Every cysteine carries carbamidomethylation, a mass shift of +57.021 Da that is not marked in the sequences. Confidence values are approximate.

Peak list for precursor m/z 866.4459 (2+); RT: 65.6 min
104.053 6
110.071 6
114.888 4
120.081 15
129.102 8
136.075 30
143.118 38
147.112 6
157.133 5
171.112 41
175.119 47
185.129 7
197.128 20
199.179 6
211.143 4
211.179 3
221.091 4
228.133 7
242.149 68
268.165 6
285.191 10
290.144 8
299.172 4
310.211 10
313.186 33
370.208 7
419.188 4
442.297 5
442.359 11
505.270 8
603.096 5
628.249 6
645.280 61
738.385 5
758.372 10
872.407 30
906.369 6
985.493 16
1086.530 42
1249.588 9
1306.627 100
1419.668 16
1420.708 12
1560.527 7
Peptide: GIAALGYTLNIPEEDR
Confidence: 99%
Close rivals: n/a
Modified residues: none
Calculated monoisotopic mass: 1730.8839 Da
Explained intensity: 77%
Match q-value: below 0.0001
Protein match: ATP-dependent zinc metalloprotease FtsH (ftsH, A0AA87TEG4)
Location: 497-512
Order not fixed by the main ion series: G1-I2, P12-E13
Peak labels:
136.075 → immonium Y
143.118 → a2
157.133 → int. IA-CO
171.112 → b2
175.119 → y1
185.129 → int. IA
211.143 → int. IP
221.091 → int. GY
228.133 → int. LN
242.149 → b3
285.191 → a4
290.144 → y2
313.186 → b4
419.188 → y3
628.249 → y5-NH3
645.280 → y5
758.372 → y6
872.407 → y7
985.493 → y8
1086.530 → y9
1249.588 → y10
1306.627 → y11

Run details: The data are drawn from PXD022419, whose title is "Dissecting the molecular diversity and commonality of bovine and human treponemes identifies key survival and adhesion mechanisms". Experimental condition: material: cell pellet. The digest was prepared with trypsin. Instrument used: Q Exactive.